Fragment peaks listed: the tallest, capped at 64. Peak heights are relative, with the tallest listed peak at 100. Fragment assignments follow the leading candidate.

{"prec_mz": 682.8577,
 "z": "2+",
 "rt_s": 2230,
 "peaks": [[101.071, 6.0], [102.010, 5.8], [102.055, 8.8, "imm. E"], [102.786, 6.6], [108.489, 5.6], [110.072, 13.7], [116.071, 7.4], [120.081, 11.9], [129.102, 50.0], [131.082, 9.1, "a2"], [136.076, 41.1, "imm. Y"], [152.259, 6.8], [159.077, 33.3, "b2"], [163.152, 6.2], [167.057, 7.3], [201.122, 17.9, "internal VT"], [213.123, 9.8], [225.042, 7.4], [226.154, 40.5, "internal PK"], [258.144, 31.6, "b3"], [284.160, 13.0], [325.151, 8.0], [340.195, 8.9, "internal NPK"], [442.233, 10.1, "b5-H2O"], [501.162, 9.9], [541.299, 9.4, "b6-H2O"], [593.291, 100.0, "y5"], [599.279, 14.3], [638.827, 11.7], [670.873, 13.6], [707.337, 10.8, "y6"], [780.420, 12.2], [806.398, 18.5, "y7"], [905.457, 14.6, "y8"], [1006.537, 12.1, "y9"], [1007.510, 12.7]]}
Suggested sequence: SAVTTVVNPKYEG - 99%
Modifications: none
Error: +1.8 ppm
Share of listed intensity explained: 60%
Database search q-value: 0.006

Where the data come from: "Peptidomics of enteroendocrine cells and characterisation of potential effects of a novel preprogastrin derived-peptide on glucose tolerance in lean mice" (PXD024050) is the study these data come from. Sample organism: Mus musculus. Protease: none. Which instrument? Q Exactive.